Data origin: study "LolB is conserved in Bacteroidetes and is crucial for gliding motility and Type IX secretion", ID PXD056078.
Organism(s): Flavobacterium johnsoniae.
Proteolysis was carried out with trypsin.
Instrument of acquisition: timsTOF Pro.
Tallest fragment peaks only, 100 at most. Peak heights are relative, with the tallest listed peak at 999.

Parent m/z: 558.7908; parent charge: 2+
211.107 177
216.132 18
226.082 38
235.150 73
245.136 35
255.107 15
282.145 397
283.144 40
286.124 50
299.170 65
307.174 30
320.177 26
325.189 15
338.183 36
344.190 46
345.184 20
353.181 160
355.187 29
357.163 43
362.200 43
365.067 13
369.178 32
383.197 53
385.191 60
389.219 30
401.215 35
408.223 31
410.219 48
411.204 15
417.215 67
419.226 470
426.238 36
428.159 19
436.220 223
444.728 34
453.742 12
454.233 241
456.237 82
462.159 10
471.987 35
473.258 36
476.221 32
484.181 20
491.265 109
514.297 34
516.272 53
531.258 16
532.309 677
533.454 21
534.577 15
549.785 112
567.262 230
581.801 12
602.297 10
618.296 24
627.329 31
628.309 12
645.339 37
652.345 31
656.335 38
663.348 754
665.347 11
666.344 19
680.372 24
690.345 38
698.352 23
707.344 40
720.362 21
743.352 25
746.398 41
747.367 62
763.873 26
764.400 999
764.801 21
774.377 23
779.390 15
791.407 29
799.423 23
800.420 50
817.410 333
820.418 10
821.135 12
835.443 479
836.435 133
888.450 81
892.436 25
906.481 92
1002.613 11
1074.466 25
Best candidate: IN(-nh3)AATMIGQSK
Confidence in the match: moderate
Measured neutral mass: 1115.567 Da
Peak labels:
764.400,y7
663.348,y6
532.309,y5
835.443,y8
419.226,y4
282.145,b3
817.410,y8-H2O
454.233,b5
567.262,b6-H2O
436.220,b5-H2O
211.107,b2
353.181,b4
549.785,p-H2O 2+
906.481,y9
888.450,y9-H2O
417.215,internal ATMI
299.170,internal IGQ
747.367,y7-NH3
344.190,y3-H2O
362.200,y3
746.398,y7-H2O
645.339,y6-H2O
426.238,a5
401.215,y4-H2O
514.297,y5-H2O
444.728,y9-H2O 2+
698.352,b7
216.132,y2-H2O
325.189,a4
453.742,y9 2+